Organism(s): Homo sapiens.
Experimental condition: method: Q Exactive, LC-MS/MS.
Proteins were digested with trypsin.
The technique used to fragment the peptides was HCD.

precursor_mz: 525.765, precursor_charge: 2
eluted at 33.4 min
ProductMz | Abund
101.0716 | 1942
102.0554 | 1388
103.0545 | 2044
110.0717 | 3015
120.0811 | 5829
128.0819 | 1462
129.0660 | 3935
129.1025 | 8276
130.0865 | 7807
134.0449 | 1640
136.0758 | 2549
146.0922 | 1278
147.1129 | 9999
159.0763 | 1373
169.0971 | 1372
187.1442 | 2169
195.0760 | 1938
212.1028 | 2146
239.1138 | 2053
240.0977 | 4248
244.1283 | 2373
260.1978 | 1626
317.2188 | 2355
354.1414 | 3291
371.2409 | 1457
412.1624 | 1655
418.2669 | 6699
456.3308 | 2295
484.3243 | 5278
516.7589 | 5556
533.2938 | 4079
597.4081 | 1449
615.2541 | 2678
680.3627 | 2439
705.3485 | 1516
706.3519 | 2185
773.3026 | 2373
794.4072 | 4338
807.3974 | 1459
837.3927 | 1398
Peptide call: QQNFN[Deamidated]TGIK
Assignment confidence: 0.99
Alternative assignments: none
Elemental formula: C45H71N13O16; Calculated monoisotopic mass: 1049.5142 Da; Protein's organism: Homo sapiens; Order not shown by the fragments: none
Matched peaks: 101.07 (a1); 120.08 (immonium F); 129.10 (y1-H2O); 130.09 (y1-NH3); 147.11 (y1); 159.08 (int(TG)); 239.11 (b2-H2O); 240.10 (b2-NH3); 260.20 (y2); 317.22 (y3); 354.14 (b3-NH3); 418.27 (y4); 516.76 (p-H2O++); 533.29 (y5); 615.25 (b5-H2O); 680.36 (y6); 794.41 (y7)